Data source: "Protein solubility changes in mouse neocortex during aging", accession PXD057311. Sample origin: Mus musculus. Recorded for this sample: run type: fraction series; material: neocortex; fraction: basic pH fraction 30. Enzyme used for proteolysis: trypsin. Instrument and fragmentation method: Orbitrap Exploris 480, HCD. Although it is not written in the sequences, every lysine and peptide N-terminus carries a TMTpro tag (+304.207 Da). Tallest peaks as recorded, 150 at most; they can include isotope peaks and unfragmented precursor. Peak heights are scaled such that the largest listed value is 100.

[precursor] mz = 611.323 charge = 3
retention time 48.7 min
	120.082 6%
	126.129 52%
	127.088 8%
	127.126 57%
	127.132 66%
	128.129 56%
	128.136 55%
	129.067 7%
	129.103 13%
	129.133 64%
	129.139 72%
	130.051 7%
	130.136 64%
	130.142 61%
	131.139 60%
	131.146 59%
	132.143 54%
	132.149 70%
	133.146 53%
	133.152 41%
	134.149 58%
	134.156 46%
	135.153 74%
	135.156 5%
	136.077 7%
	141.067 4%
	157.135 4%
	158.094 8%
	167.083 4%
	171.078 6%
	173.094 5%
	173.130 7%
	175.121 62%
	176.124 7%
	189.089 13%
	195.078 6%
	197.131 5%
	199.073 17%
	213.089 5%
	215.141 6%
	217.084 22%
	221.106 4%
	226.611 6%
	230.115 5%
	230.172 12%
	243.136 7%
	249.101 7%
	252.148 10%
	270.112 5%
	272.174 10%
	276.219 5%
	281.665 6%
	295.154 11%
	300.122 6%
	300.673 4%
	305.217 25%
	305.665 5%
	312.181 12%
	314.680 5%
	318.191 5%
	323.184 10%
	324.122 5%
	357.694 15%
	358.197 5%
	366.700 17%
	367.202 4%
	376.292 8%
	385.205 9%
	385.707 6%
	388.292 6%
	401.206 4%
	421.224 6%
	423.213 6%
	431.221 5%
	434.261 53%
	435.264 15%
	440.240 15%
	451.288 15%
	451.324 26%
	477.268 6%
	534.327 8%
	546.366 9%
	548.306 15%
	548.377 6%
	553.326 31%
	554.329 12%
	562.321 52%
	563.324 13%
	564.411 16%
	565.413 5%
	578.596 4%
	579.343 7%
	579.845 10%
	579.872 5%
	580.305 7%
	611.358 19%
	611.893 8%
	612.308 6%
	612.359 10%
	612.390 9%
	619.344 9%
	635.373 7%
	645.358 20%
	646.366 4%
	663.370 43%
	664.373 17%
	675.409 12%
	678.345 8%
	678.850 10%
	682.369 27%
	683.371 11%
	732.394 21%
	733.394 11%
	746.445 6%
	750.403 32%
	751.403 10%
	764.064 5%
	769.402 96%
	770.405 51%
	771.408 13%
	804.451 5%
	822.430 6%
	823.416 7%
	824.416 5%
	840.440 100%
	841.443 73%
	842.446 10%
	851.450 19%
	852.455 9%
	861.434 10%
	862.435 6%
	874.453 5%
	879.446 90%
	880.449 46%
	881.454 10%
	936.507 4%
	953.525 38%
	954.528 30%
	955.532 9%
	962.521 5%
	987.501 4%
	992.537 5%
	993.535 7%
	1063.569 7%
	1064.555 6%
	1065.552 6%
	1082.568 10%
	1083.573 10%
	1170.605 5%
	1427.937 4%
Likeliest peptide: EQTSELASELQHR
Match confidence: 0.99
Alternatives: -
PTMs: only the fixed ones | Matched intensity: 82% | Cleavages seen: 12 of 12 | Protein: GRIP1-associated protein 1 (Gripap1, Q8VD04) | Organism: Mus musculus | Order not shown by the fragments: none
Identified fragments:
* 126.13 = tag reporter
* 127.13 = tag reporter
* 127.13 = tag reporter
* 128.13 = tag reporter
* 128.14 = tag reporter
* 129.13 = tag reporter
* 129.14 = tag reporter
* 130.14 = tag reporter
* 130.14 = tag reporter
* 131.14 = tag reporter
* 131.15 = tag reporter
* 132.14 = tag reporter
* 132.15 = tag reporter
* 133.15 = tag reporter
* 133.15 = tag reporter
* 134.15 = tag reporter
* 134.16 = tag reporter
* 135.15 = tag reporter
* 135.16 = tag reporter
* 158.09 = y1-NH3
* 171.08 = int TS-H2O
* 175.12 = y1
* 176.12 = y1 isotope
* 189.09 = int TS
* 199.07 = int SE-H2O
* 215.14 = int EL-CO
* 217.08 = int SE
* 230.12 = int QT
* 243.14 = int EL
* 295.15 = y2-NH3
* 305.22 = tag ion
* 312.18 = y2
* 385.21 = y6^2
* 385.71 = y6^2 isotope
* 401.21 = int SELA
* 423.21 = y3-NH3
* 431.22 = int TSEL
* 434.26 = b1
* 435.26 = b1 isotope
* 440.24 = y3
* 477.27 = y8^2
* 534.33 = a2
* 553.33 = y4
* 554.33 = y4 isotope
* 562.32 = b2
* 563.32 = b2 isotope
* 635.37 = a3
* 645.36 = b3-H2O
* 646.37 = b3-H2O isotope
* 663.37 = b3
* 664.37 = b3 isotope
* 682.37 = y5
* 683.37 = y5 isotope
* 732.39 = b4-H2O
* 733.39 = b4-H2O isotope
* 750.40 = b4
* 751.40 = b4 isotope
* 769.40 = y6
* 770.41 = y6 isotope
* 771.41 = y6 2nd isotope
* 822.43 = y7-H2O
* 823.42 = y7-NH3
* 824.42 = y7-NH3 isotope
* 840.44 = y7
* 841.44 = y7 isotope
* 842.45 = y7 2nd isotope
* 851.45 = a5
* 852.46 = a5 isotope
* 861.43 = b5-H2O
* 862.44 = b5-H2O isotope
* 879.45 = b5
* 880.45 = b5 isotope
* 881.45 = b5 2nd isotope
* 936.51 = y8-NH3
* 953.53 = y8
* 954.53 = y8 isotope
* 955.53 = y8 2nd isotope
* 992.54 = b6
* 1063.57 = b7
* 1064.56 = y9-H2O
* 1065.55 = y9-NH3
* 1082.57 = y9
* 1083.57 = y9 isotope